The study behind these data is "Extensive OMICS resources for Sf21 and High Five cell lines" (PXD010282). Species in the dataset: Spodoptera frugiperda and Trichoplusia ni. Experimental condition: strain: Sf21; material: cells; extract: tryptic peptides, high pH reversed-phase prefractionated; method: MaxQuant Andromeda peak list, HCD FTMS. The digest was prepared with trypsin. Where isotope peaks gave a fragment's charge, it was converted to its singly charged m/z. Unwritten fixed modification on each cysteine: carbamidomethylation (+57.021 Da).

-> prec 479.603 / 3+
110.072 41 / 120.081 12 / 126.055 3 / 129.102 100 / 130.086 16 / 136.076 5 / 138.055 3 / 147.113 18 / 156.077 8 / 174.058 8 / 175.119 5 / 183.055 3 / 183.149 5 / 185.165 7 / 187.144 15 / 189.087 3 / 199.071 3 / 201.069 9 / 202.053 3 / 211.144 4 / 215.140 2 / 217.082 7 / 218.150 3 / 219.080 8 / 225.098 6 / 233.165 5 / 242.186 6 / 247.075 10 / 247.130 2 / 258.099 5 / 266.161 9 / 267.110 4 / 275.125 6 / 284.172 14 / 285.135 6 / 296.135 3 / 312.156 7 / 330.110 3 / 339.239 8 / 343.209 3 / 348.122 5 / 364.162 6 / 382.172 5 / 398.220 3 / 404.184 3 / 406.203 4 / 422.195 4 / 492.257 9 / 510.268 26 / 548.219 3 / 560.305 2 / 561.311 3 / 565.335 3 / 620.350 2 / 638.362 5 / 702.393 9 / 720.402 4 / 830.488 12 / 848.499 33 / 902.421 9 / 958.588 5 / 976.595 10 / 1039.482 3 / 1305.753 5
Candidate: MDTIKPIKPEHK
Estimated probability: 0.99
Runners-up: nothing close
Modified residues: none; Backbone bonds with an ion: 9 of 11; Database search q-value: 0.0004; Order not shown by the fragments: P6-I7, P9-E10
Interpreted peaks: H immonium = 110.072, y(1)-18 = 129.102, y(1)-17 = 130.086, y(1) = 147.113, a(2) = 219.080, b(2) = 247.075, y(2)-18 = 266.161, y(2) = 284.172, b(3)-18 = 330.110, int(IKP) = 339.239, b(3) = 348.122, int(PEH) = 364.162, y(4)-18 = 492.257, y(4) = 510.268, int(PIKPE) = 565.335, y(5)-18 = 620.350, y(5) = 638.362, int(PIKPEH) = 702.393, y(7)-18 = 830.488, y(7) = 848.499, y(8)-18 = 958.588, y(8) = 976.595, y(11) = 1305.753